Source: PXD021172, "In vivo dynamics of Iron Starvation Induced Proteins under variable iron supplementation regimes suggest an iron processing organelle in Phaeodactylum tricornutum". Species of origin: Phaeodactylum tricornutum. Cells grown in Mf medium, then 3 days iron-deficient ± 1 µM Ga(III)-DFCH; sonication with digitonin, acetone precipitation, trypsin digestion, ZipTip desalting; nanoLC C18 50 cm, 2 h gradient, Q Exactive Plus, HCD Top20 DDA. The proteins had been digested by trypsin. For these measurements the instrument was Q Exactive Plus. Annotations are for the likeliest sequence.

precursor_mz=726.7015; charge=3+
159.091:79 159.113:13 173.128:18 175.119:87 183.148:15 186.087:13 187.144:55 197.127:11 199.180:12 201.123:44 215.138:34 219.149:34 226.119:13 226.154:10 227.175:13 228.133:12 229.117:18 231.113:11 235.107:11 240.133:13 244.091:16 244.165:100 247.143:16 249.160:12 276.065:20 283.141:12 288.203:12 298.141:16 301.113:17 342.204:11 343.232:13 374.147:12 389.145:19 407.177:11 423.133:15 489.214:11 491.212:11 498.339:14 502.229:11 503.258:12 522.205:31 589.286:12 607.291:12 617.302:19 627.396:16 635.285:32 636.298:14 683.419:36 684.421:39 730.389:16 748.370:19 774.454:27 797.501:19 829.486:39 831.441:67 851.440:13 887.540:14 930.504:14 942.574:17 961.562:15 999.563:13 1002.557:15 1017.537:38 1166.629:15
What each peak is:
mz,ion
244.165,y2+
343.232,y3+
503.258,y4+
617.302,y5+
730.389,y6+
831.441,y7+
930.504,y8+
1017.537,y9+
247.143,b2+
407.177,b3+
522.205,b4+
635.285,b5+
748.370,b6+
226.154,y2-H2O+
219.149,a2+
607.291,a5+
301.113,GQD internal
342.204,DIL internal
374.147,NC[Carbamidomethyl]V internal
389.145,C[Carbamidomethyl]DI internal
423.133,FC[Carbamidomethyl]D internal
489.214,TLNC[Carbamidomethyl] internal
502.229,C[Carbamidomethyl]DIL internal
Top hit: VFC[Carbamidomethyl]DILGQDLSVTLNC[Carbamidomethyl]VPK
P(correct): 0.99
Other candidates: none in contention
Mods: carbamidomethylation on C3 and carbamidomethylation on C16 | Elemental formula: C95H156N24O30S2 | Calculated monoisotopic mass: 2177.0861 Da | Precursor mass error: -1.6 ppm | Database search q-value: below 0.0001